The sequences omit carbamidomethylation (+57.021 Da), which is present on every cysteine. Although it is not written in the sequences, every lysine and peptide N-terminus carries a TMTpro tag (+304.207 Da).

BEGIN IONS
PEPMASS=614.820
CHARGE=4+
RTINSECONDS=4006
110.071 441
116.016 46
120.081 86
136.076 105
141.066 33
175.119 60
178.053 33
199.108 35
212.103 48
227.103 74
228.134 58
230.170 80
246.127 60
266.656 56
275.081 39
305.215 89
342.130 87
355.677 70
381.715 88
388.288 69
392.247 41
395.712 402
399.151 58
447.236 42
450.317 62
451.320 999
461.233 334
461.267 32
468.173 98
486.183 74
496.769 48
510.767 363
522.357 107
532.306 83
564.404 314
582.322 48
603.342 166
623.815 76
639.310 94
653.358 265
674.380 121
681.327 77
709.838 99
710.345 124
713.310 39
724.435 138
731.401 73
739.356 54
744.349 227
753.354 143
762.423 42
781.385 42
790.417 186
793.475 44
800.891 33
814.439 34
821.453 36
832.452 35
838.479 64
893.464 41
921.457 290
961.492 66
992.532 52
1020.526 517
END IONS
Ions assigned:
| m/z | ion |
|---|---|
| 110.071 | imm. H |
| 136.076 | imm. Y |
| 199.108 | internal PE-CO |
| 227.103 | internal PE |
| 228.134 | internal LN |
| 275.081 | internal NC |
| 305.215 | intact tag |
| 342.130 | internal PED |
| 395.712 | b4++ |
| 399.151 | internal PEDG |
| 451.320 | y1 |
| 461.233 | b5++ |
| 486.183 | internal PEDGS |
| 510.767 | b6++ |
| 564.404 | y2 |
| 582.322 | b2 |
| 623.815 | b8++ |
| 653.358 | b3 |
| 681.327 | b9++ |
| 709.838 | b10++ |
| 710.345 | b10++ isotope |
| 724.435 | y3 |
| 744.349 | b11-H2O++ |
| 753.354 | b11++ |
| 762.423 | a4 |
| 790.417 | b4 |
| 800.891 | b12-H2O++ |
| 821.453 | y4-NH3 |
| 838.479 | y4 |
| 893.464 | a5 |
| 921.457 | b5 |
| 992.532 | a6 |
| 1020.526 | b6 |
Best match: YNAHMVPEDGSLNCLK - very strong, 99%
Modified residues: only the fixed ones | Calculated monoisotopic mass: 2455.2485 Da | Share of listed intensity explained: 75% | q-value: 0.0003 | Taxon: Mus musculus | Precursor neutral mass: 2455.251 Da

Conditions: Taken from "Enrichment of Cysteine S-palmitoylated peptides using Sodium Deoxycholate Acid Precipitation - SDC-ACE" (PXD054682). The study covers Acyrthosiphon pisum and Mus musculus. The sample: material: tissue membrane protein fraction (pooled TMT mix of six tissues); tmt channels: kidney, heart, brain, liver, brown adipose tissue, white adipose tissue (2 replicates each), tissue mixture; extract: SDC-ACE enriched de-palmitoylated peptides; method: TMTpro labelling, high pH RP fractionation, Orbitrap Exploris 480, HCD; fraction: high pH fraction 05. For digestion, trypsin was used. Method used for fragmentation: HCD.